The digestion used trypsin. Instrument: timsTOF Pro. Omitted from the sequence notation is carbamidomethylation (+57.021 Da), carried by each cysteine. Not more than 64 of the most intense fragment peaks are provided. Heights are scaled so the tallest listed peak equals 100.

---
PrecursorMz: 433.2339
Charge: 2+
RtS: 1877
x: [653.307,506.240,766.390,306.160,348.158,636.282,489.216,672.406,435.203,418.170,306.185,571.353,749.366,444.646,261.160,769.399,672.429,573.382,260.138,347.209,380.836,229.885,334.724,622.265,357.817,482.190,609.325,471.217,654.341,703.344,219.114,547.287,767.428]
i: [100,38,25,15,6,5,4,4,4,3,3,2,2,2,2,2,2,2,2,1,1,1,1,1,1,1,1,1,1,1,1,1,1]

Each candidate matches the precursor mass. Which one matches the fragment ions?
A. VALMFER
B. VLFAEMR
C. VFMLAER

Choice B, VLFAEMR.

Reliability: 99%
Fragment assignments: 306.160 is y2 | 435.203 is y3 | 506.240 is y4 | 653.307 is y5 | 766.390 is y6 | 489.216 is y4-17 | 636.282 is y5-17 | 749.366 is y6-17 | 219.114 is internal FA | 261.160 is internal LF | 348.158 is internal FAE